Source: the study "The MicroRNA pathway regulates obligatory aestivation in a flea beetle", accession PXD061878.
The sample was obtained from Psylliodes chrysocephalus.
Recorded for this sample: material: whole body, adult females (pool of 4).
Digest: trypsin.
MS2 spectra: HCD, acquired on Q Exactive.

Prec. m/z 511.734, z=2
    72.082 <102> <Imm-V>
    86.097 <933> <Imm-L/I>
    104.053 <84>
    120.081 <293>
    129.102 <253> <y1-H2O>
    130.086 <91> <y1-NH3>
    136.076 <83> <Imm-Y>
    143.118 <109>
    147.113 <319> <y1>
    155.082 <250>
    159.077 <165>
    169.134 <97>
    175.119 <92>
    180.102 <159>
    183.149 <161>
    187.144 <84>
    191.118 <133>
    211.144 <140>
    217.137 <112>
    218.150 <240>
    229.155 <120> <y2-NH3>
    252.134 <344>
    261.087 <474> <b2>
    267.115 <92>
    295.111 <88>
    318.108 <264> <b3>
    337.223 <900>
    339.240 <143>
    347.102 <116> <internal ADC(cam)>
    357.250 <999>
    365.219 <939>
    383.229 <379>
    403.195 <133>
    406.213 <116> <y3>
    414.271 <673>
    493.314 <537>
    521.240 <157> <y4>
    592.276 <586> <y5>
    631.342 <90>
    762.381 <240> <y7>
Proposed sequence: YN(-nh3)GIADC(cam)VK
Confidence in the match: 75%